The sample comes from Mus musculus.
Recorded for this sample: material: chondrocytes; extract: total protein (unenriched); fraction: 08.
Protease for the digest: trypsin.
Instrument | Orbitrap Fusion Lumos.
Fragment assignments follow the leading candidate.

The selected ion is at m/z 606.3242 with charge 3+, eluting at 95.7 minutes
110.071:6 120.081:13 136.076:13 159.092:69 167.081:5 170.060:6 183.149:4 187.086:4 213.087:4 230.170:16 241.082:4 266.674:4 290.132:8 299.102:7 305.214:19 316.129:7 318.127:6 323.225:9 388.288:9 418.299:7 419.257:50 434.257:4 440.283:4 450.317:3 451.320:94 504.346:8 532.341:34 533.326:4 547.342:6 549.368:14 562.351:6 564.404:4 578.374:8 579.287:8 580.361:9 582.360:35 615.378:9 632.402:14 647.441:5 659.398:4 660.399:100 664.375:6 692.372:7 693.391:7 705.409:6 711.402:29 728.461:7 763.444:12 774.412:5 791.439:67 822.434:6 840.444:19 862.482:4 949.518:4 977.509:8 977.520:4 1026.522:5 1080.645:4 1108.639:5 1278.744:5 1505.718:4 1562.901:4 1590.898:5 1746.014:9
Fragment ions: 159.092 is W immonium, 290.132 is MW-CO internal, 305.214 is cleaved tag, 316.129 is WE internal, 318.127 is MW internal, 419.257 is b1+, 451.320 is y1+, 504.346 is a2+, 532.341 is b2+, 579.287 is y6++, 582.360 is y2+, 632.402 is a3+, 660.399 is b3+, 693.391 is y3-H2O+, 711.402 is y3+, 763.444 is a4+, 774.412 is b4-NH3+, 791.439 is b4+, 822.434 is y4-H2O+, 840.444 is y4+, 949.518 is a5+, 977.520 is b5+, 1026.522 is y5+
Shortlist:
* (+304.21)-NLQMWEEMK(+304.21) - high, 99%
PTMs: a TMTpro tag on the N-terminus and a TMTpro tag on K9; Chemical formula: C68[13C]14H131N15[15N]4O22S2; Theoretical neutral mass: 1815.9509 Da; Mass error: -0.0 ppm; Share of listed intensity explained: 70%; Bond coverage: 8 of 8; Species: Mus musculus; Residues the ladder does not order: none